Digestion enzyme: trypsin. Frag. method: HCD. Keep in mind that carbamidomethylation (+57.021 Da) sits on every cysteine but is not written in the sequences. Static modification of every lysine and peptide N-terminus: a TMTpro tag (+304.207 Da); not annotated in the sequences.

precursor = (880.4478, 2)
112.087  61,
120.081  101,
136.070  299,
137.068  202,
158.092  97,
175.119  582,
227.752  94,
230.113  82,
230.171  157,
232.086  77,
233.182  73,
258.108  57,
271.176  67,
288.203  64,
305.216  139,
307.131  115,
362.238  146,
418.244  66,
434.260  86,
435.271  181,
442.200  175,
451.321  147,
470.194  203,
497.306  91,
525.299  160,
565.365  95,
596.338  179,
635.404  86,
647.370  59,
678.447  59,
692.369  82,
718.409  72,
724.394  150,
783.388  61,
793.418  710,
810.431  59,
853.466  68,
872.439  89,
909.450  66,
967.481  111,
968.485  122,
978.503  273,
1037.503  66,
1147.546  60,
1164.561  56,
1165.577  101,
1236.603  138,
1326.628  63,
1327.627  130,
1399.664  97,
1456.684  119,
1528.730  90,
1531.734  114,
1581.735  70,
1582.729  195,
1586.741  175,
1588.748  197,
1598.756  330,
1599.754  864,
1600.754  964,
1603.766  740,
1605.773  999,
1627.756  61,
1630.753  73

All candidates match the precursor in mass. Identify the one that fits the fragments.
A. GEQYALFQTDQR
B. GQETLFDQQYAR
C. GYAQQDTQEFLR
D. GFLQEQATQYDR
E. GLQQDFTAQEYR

C, peptide GYAQQDTQEFLR.

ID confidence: confident, 99%
Annotated peaks:
175.12 → y1+
288.20 → y2+
435.27 → y3+
692.37 → y5+
793.42 → y6+
1164.56 → y9+
362.24 → b1+
525.30 → b2+
596.34 → b3+
724.39 → b4+
967.48 → b6+
158.09 → y1-NH3+
271.18 → y2-NH3+
418.24 → y3-NH3+
1147.55 → y9-NH3+
497.31 → a2+
112.09 → R-NH3 immonium
120.08 → F immonium
305.22 → intact tag
968.49 → b6+ isotope